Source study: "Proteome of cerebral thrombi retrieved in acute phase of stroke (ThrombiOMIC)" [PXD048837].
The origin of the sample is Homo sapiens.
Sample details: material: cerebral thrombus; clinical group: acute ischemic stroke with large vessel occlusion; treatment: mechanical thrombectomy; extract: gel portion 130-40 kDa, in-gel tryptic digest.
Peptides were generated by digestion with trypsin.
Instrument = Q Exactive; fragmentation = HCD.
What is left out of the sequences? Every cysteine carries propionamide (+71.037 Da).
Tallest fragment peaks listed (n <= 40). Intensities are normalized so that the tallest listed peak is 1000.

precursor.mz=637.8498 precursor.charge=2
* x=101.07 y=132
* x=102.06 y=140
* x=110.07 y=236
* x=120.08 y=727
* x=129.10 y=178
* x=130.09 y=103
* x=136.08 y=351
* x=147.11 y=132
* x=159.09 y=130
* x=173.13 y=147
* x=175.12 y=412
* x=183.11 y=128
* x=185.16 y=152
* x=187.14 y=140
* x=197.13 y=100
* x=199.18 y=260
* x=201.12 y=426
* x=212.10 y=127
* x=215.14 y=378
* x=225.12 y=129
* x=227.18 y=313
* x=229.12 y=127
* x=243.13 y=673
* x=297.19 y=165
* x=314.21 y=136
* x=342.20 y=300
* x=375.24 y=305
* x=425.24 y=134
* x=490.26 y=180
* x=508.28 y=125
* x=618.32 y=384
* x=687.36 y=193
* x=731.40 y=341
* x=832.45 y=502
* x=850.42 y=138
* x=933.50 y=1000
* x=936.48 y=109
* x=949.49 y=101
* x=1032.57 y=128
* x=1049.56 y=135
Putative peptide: (fo)-TIVTTLQDSIR
Estimated probability: 70%
Competing matches: T(fo)IVTTLQDSIR 15%
The site of the modification is ambiguous.
From protein: Thrombospondin-1 (THBS1, P07996)
Residues: 289-299
Precursor neutral mass: 1273.685 Da
Ions assigned under the best match: imm(Q) = 101.07, a1 = 102.06, int(VT-CO) = 173.13, y1 = 175.12, int(VT-H2O) = 183.11, int(VT) = 201.12, a2 = 215.14, b2-H2O = 225.12, b2 = 243.13, a3 = 314.21, b3 = 342.20, y3 = 375.24, b4-H2O = 425.24, y4 = 490.26, y9-NH3(2+) = 508.28, y5 = 618.32, y6 = 731.40, y7 = 832.45, y8 = 933.50, y9 = 1032.57